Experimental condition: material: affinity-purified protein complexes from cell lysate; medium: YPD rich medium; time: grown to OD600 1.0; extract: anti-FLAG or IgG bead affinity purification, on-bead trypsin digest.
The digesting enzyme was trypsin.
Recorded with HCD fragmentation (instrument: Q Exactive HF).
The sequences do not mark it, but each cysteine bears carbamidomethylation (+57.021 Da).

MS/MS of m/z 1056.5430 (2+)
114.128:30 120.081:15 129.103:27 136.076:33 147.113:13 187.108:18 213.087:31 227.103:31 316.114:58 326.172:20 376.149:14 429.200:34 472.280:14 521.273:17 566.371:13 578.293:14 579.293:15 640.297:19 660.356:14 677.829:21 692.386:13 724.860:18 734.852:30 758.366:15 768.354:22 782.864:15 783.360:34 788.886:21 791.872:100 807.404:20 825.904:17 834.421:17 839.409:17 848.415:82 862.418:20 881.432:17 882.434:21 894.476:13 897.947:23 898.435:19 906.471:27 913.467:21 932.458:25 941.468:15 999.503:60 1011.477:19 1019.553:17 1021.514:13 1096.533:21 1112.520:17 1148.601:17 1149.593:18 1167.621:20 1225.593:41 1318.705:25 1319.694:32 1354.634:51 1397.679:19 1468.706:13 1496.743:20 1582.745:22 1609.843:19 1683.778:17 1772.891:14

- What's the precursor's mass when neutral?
  Result 2111.071 Da; calc: (m/z − 1.00728) × 2.

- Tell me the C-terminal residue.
  Leucine or isoleucine, written L/I.

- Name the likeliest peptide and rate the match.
  - KHLSETADETLENNIVSVL (0.99)

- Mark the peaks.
  791.872 (b14^2+) | 848.415 (b15^2+) | 316.114 (internal ADE) | 1354.634 (b12) | 1225.593 (b11) | 783.360 (b14-NH3^2+) | 734.852 (b13^2+) | 932.458 (b17-H2O^2+) | 897.947 (b16^2+) | 1582.745 (b14) | 677.829 (b12^2+) | 882.434 (b8) | 1011.477 (b9) | 1112.520 (b10) | 839.409 (b15-H2O^2+) | 941.468 (b17^2+) | 782.864 (b14-H2O^2+) | 578.293 (b5-NH3) | 1468.706 (b13)

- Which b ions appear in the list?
  b8, b9, b10, b11, b12, b13, b14, b15, b16 and b17.

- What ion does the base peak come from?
  The ion b14^2+ accounts for m/z 791.872: the first 14 residues (KHLSETADETLENN), charge 2+.

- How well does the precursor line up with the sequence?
  Against the calculated m/z of 1056.5446, the error is -1.5 ppm.